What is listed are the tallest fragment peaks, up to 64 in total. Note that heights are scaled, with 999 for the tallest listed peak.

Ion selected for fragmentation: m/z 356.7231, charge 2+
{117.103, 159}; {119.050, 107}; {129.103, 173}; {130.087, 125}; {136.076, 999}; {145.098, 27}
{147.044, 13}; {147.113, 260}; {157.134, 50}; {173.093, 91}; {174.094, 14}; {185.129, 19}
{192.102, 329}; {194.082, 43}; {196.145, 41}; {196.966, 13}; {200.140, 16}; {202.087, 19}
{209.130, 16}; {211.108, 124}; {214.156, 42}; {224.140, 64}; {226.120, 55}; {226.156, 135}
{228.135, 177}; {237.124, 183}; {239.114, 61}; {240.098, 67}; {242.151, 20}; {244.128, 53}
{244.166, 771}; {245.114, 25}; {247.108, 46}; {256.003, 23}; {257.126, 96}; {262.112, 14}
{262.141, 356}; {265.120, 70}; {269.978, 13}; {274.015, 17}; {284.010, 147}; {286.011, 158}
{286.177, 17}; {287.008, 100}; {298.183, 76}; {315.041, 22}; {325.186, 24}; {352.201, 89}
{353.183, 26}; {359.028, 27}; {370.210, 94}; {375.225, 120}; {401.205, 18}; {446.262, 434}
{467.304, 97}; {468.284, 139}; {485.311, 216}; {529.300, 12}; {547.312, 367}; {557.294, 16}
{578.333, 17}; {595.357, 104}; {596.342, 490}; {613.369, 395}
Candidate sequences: {"VQQLPK": 0.95}
Formula: C32H57N9O9; Monoisotopic mass: 711.4279 Da; Cleavages seen: 4 of 5; Precursor neutral mass: 711.432 Da
Peak annotations: 129.103 is y1-18; 130.087 is y1-17; 147.113 is y1; 200.140 is a2; 211.108 is b2-17; 226.156 is y2-18; 228.135 is b2; 244.166 is y2; 370.210 is internal QQL; 468.284 is y4-17; 485.311 is y4; 596.342 is y5-17; 613.369 is y5

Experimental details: The origin of the sample is Homo sapiens. Cleaved with trypsin. Method used for fragmentation: HCD.